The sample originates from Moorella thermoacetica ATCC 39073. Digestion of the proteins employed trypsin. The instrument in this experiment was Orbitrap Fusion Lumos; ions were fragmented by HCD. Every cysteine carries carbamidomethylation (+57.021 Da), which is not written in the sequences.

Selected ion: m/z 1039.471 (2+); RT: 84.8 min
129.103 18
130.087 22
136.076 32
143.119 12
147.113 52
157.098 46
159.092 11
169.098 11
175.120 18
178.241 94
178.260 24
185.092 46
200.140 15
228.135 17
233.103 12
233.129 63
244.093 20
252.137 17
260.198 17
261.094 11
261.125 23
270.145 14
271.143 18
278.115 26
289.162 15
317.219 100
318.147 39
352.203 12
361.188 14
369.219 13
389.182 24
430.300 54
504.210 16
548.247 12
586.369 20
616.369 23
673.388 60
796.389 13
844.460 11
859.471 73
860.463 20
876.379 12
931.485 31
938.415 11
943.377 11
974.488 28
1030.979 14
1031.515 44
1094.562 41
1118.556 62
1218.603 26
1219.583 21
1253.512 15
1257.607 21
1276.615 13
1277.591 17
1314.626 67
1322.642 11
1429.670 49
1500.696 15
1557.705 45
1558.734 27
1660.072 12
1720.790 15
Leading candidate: EMPYGADGYYSEEALINR
Probability: 90%
Modified residues: none
Bond coverage: 13 of 17
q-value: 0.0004
Taxon: Moorella thermoacetica
Observed mass: 2076.927 Da
Order not shown by the fragments: E1-M2, A14-I16
Explained peaks: 136.076: imm Y | 175.120: y1 | 244.093: int. GAD | 261.094: b2 | 289.162: y2 | 318.147: int. PYG | 389.182: int. PYGA | 504.210: int. PYGAD | 586.369: y5 | 844.460: y7 | 931.485: y8 | 1094.562: y9 | 1257.607: y10 | 1314.626: y11 | 1429.670: y12 | 1500.696: y13 | 1557.705: y14 | 1720.790: y15